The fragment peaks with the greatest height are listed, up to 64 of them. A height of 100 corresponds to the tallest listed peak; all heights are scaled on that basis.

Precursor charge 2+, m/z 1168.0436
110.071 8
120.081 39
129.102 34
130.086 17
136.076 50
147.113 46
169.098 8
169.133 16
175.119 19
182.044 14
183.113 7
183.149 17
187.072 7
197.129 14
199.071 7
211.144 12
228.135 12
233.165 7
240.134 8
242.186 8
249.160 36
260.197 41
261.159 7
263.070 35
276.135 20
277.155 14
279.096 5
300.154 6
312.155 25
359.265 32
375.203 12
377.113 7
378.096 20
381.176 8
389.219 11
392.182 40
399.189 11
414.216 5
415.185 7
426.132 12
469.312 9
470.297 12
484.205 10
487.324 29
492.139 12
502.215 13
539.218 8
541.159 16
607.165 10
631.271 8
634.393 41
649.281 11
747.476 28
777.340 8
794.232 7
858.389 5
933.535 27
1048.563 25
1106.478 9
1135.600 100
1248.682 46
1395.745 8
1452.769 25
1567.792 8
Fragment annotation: {"immonium F": 120.08, "y1-H2O": 129.10, "y1-NH3": 130.09, "immonium Y": 136.08, "y1": 147.11, "internal GE": 187.07, "internal QV": 228.14, "internal FI-CO": 233.17, "y2-H2O": 242.19, "a2": 249.16, "y2": 260.20, "internal FI": 261.16, "internal DM(ox)": 263.07, "internal FQ": 276.14, "b2": 277.16, "internal YD": 279.10, "internal GEL": 300.15, "y3": 359.27, "internal FQV": 375.20, "internal M(ox)DN": 377.11, "internal DM(ox)D": 378.10, "internal LFQ": 389.22, "b3": 392.18, "internal N(deam)GEL": 415.19, "internal YDM(ox)": 426.13, "y4-H2O": 469.31, "y4-NH3": 470.30, "y4": 487.32, "internal DM(ox)DN": 492.14, "b4": 539.22, "internal YDM(ox)D": 541.16, "y5": 634.39, "y6": 747.48, "y8": 933.54, "y9": 1048.56, "y10": 1135.60, "y11": 1248.68, "y12": 1395.75, "y13": 1452.77, "y14": 1567.79}
Likeliest peptide: IYDM(ox)DNDGFISN(deam)GELFQVLK (prob. 99%)
Modified residues: oxidation on M4 and deamidation on N12; Formula: C104H155N23O36S; Calculated mass: 2334.0726 Da; Share of listed intensity explained: 78%; Precursor neutral mass: 2334.073 Da; Order not fixed by the main ion series: I1-Y2, D5-N6, G13-E14

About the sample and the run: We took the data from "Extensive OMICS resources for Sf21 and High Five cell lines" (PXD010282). The study's record names Spodoptera frugiperda and Trichoplusia ni. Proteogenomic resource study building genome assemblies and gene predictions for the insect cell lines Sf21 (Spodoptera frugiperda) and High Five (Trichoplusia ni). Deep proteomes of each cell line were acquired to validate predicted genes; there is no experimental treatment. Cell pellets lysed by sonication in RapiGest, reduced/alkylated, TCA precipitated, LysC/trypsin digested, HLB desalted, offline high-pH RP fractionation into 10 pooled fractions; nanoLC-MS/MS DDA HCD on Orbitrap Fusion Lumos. Sample conditions: strain: Sf21; material: cells; extract: tryptic peptides, high pH reversed-phase prefractionated; method: MaxQuant Andromeda peak list, HCD FTMS. Proteins were proteolysed with trypsin. These are deconvoluted peaks, so an ion of higher charge, the precursor included, can appear at its 1+ m/z.